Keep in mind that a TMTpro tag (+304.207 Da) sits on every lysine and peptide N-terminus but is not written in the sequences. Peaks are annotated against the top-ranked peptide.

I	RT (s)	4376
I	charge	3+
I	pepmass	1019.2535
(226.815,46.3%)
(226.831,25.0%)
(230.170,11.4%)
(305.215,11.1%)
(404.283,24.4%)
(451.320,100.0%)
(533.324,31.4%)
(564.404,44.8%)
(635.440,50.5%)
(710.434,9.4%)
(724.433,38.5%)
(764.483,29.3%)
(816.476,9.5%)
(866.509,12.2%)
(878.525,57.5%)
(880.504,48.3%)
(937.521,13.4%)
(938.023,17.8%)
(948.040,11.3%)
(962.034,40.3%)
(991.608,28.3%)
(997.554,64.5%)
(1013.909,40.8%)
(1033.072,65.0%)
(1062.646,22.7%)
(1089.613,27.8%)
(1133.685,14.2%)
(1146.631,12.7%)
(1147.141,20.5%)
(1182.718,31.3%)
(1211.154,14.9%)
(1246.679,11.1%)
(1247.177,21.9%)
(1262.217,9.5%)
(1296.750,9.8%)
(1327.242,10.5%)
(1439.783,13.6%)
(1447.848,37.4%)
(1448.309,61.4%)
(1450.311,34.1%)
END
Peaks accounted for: 451.320 (y1), 1033.072 (b17 2+), 997.554 (b16 2+), 878.525 (y5), 635.440 (y3), 880.504 (b14 2+), 564.404 (y2), 962.034 (b15 2+), 724.433 (b11 2+), 1447.848 (b11), 533.324 (b2), 1182.718 (b8), 764.483 (y4), 991.608 (y6), 1089.613 (b18 2+), 404.283 (b1), 1062.646 (y7), 1247.177 (b21 2+ M+1), 1147.141 (b19 2+ M+1), 938.023 (y15 2+ M+1), 1211.154 (b20 2+), 1133.685 (y8), 937.521 (y15 2+), 1146.631 (b19 2+), 1246.679 (b21 2+), 305.215 (intact tag), 1296.750 (y9), 1262.217 (y21 2+), 816.476 (b13 2+)
Match: VEPVRPVTPPAPSQYAALNEAIK 99%
Elemental formula: C127[13C]14H229N31[15N]4O39
Monoisotopic mass: 3054.7363 Da
Precursor mass error: +0.8 ppm
Share of listed intensity explained: 77%
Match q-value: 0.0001
From protein: Adventurous gliding motility protein T (aglT, Q6MPL6)
Residues: 49-71
Protein's organism: Bdellovibrio bacteriovorus

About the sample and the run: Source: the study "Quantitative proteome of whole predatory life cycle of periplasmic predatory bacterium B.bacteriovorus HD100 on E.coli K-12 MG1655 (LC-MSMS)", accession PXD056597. The sample material stems from Bdellovibrio bacteriovorus HD100. Sample conditions: strain: HD100 and K-12 MG1655; material: cell pellet; genotype: wild type; medium: Ca/HEPES buffer. The sample was digested using trypsin. Mass spectrometer: Orbitrap Fusion Lumos.